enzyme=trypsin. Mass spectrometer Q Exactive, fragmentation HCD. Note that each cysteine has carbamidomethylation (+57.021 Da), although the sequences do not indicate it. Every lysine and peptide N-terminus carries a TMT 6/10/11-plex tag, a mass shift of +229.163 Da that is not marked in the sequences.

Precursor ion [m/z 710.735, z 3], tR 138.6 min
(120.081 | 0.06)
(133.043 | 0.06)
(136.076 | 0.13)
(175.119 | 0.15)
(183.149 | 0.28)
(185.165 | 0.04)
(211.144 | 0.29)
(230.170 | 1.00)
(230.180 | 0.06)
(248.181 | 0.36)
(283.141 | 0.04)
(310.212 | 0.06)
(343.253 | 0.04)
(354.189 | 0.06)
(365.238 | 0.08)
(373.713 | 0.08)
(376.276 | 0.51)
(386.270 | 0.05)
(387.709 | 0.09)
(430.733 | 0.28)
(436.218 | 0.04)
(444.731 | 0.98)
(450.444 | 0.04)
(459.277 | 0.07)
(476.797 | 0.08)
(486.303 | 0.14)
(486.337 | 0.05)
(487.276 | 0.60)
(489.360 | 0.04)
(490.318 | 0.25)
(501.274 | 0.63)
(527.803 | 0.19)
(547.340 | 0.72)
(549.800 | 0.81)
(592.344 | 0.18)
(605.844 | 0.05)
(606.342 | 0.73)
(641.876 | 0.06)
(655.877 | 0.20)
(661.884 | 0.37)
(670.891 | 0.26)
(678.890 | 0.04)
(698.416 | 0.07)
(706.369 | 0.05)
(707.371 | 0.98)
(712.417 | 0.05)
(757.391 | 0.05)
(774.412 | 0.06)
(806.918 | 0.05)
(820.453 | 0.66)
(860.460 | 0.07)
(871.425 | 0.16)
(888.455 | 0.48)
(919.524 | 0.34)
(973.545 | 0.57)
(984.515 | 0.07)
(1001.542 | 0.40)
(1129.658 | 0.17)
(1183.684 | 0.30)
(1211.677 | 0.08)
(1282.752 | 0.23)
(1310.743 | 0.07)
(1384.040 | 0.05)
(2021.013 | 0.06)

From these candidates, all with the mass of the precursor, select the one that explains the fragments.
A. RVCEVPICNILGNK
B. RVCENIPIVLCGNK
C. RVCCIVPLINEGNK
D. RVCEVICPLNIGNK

B

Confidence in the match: almost certain
Fragment annotation: [(133.043, "imm(C(cam))"), (183.149, "internal-IP-CO"), (211.144, "internal-IP"), (230.170, "intact tag"), (310.212, "internal-PIV"), (354.189, "y4 2+"), (376.276, "y1"), (386.270, "b1"), (387.709, "b4 2+"), (436.218, "b5-NH3 2+"), (444.731, "b5 2+"), (490.318, "y2"), (501.274, "b6 2+"), (547.340, "y3"), (549.800, "b7 2+"), (606.342, "b8 2+"), (655.877, "b9 2+"), (707.371, "y4"), (712.417, "b10 2+"), (757.391, "b4-NH3"), (774.412, "b4"), (820.453, "y5"), (860.460, "a5"), (871.425, "b5-NH3"), (888.455, "b5"), (919.524, "y6"), (973.545, "a6"), (984.515, "b6-NH3"), (1001.542, "b6"), (1129.658, "y8"), (1183.684, "a8"), (1211.677, "b8"), (1282.752, "a9"), (1310.743, "b9")]